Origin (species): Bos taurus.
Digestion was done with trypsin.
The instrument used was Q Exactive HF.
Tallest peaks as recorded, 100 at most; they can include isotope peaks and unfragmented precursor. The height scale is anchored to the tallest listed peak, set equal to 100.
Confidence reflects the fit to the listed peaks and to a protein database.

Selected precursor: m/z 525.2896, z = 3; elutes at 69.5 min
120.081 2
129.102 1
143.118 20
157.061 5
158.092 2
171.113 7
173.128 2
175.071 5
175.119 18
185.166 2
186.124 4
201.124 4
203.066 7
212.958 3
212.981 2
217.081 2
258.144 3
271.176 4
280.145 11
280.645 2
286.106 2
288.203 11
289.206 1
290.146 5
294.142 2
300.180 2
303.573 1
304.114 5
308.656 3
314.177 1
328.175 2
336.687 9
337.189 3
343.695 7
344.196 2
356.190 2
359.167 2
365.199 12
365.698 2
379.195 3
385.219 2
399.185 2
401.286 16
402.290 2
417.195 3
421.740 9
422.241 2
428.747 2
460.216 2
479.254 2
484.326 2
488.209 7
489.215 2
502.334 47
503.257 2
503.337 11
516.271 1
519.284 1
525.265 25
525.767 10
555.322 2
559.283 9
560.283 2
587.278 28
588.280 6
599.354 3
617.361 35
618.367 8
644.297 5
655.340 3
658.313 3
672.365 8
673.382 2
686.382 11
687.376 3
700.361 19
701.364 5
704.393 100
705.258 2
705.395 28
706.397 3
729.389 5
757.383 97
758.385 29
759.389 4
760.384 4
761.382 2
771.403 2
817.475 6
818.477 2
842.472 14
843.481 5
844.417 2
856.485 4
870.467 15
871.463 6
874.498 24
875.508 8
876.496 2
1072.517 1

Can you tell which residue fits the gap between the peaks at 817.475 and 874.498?
Here the gap is 57.023, a match for glycine (G) with its residue mass of 57.021.

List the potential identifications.
  SDREVLGISDTLIR | 0.99

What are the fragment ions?
143.118  internal-LG-CO
158.092  y1-NH3
171.113  internal-LG
173.128  internal-IS-CO
175.071  a2
175.119  y1
201.124  internal-IS
203.066  b2
217.081  internal-DT
258.144  internal-GIS
271.176  y2-NH3
288.203  y2
289.206  y2 13C
294.142  b5^2
300.180  y5-H2O^2
304.114  internal-SDT
343.695  y6-H2O^2
344.196  y6-H2O^2 13C
359.167  b3
379.195  b7^2
385.219  internal-REV
401.286  y3
402.290  y3 13C
417.195  internal-ISDT
428.747  y8-H2O^2
460.216  a4
479.254  b9^2
484.326  y4-H2O
488.209  b4
489.215  b4 13C
502.334  y4
503.337  y4 13C
519.284  p-H2O^3
559.283  a5
560.283  a5 13C
587.278  b5
588.280  b5 13C
599.354  y5-H2O
617.361  y5
618.367  y5 13C
672.365  a6
686.382  y6-H2O
700.361  b6
701.364  b6 13C
704.393  y6
705.395  y6 13C
706.397  y6 13C2
729.389  a7
757.383  b7
758.385  b7 13C
759.389  b7 13C2
817.475  y7
818.477  y7 13C
842.472  a8
843.481  a8 13C
856.485  y8-H2O
870.467  b8
871.463  b8 13C
874.498  y8
875.508  y8 13C
1072.517  b10

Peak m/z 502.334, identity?
The peak at m/z 502.334 is assigned to y4, which represents the last 4 residues (TLIR), charge 1+.

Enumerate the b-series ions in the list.
b2, b3, b4, b5, b6, b7, b8, b9 and b10.

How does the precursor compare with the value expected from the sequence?
The calculated m/z is 525.2897, so the error is -0.1 ppm.